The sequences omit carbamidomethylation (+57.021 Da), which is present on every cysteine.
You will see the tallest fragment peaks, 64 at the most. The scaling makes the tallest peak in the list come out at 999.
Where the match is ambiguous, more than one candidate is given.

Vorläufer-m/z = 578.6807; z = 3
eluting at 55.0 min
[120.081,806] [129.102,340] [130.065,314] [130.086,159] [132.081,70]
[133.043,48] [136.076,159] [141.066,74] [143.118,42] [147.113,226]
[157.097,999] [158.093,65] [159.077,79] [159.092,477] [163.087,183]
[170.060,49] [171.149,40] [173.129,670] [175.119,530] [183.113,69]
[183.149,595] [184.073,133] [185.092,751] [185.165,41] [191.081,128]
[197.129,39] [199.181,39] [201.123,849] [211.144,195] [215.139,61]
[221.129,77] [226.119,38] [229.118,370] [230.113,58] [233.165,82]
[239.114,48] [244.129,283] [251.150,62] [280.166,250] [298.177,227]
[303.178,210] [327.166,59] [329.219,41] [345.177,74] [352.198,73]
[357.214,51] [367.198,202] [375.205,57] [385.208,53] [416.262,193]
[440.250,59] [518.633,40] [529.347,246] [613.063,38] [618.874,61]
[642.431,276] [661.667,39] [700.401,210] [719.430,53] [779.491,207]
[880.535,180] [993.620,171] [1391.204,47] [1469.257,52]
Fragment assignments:
mz,ion
175.119,y(1) +R
303.178,y(3) +GA
416.262,y(4) +L
529.347,y(5) +L
642.431,y(6) +L
779.491,y(7) +H
880.535,y(8) +T
993.620,y(9) +L
618.874,y(12)++ +SGV
185.092,b(2) +SP
298.177,b(3) +I
385.208,b(4) +S
158.093,y(1)-NH3
280.166,b(3)-H2O
367.198,b(4)-H2O
157.097,a(2)
357.214,a(4)
226.119,internal-SGV-H2O
244.129,internal-SGV
345.177,internal-SISG
352.198,internal-LTH
Match: SPISISGVLTHLLLGAR (prob. 0.99)
Modifications: none | Precursor mass error: +0.2 ppm | Explained intensity: 41% | Cleavages seen: 12 of 16 | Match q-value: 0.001 | Cleavage: one end was not made by the enzyme | Residues the ladder does not order: S1-P2, S6-V8, G15-A16

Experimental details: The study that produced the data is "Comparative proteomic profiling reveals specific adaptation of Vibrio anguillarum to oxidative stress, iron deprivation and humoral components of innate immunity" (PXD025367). Enzyme: trypsin. Fragmentation: HCD; instrument: Q Exactive.